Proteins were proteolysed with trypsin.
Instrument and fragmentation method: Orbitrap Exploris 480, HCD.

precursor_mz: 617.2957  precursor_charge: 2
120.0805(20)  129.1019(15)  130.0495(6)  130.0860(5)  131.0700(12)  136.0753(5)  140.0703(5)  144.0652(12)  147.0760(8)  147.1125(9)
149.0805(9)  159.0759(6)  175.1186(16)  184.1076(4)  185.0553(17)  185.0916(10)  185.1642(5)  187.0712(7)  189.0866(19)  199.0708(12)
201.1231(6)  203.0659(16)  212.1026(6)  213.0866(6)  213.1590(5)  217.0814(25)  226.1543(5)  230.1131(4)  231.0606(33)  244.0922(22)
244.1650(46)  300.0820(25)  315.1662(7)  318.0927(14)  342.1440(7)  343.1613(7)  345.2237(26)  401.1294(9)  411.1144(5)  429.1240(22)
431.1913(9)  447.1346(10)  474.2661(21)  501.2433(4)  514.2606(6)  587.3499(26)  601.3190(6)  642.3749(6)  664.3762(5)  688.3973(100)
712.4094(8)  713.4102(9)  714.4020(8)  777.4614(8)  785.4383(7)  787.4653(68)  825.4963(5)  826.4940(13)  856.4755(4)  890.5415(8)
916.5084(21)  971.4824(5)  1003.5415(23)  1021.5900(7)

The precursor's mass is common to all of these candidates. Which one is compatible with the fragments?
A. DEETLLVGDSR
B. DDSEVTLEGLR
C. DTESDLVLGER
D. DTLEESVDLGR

B

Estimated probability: 0.90
Interpreted peaks: 175.12 -> y1, 345.22 -> y3, 474.27 -> y4, 587.35 -> y5, 688.40 -> y6, 787.47 -> y7, 916.51 -> y8, 1003.54 -> y9, 231.06 -> b2, 318.09 -> b3, 447.13 -> b4, 300.08 -> b3-H2O, 429.12 -> b4-H2O, 203.07 -> a2, 159.08 -> int(EG-CO), 187.07 -> int(EG), 189.09 -> int(SE-CO), 199.07 -> int(SE-H2O), 201.12 -> int(VT), 217.08 -> int(SE)